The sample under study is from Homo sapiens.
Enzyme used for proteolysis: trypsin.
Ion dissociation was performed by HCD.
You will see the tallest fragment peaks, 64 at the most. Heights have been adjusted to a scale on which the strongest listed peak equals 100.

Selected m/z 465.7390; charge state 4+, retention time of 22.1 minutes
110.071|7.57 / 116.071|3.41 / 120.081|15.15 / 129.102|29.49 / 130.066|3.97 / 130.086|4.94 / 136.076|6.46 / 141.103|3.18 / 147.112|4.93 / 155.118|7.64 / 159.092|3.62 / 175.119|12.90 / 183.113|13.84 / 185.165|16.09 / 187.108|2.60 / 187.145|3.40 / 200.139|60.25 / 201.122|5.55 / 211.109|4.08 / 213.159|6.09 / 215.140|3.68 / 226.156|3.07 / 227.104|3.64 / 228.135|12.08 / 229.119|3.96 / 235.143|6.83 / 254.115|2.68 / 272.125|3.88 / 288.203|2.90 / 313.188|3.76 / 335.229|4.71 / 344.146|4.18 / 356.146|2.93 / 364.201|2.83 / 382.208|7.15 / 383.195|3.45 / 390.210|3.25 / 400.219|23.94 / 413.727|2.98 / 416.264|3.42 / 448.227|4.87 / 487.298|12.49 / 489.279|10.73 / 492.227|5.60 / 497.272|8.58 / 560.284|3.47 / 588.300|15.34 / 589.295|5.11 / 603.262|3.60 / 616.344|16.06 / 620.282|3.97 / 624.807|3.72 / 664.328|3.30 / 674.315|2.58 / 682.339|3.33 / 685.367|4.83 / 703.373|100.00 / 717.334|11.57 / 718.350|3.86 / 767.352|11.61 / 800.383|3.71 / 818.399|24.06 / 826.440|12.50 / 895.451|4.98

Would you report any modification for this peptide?
Reportable modification: yes; carbamidomethylation on C13.

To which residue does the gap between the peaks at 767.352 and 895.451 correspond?
The gap equals 128.099 and corresponds to lysine (K), which has a residue mass of 128.095.

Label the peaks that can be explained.
y1-H2O 129.102; b4 400.219; imm(F) 120.081; y6 767.352; b5 497.272; b4-H2O 382.208; y4 492.227; y7 895.451; y1-NH3 130.086; y1 147.112; y7++ 448.227; y5 620.282; internal PSS 272.125; b3 313.188; y10-H2O++ 624.807; y5-NH3 603.262; y9-H2O++ 560.284; b4-NH3 383.195; y11++ 682.339; b2 226.156; internal PEE 356.146; internal PSS-H2O 254.115

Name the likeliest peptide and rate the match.
1. KPSSPPEELKFQC[Carbamidomethyl]GQK [near certain, 99%]

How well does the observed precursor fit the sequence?
The theoretical value, m/z 465.7385, yields a relative error of +1.2 ppm.

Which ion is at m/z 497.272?
At m/z 497.272: b5, corresponding to the first 5 residues (KPSSP), charge 1+.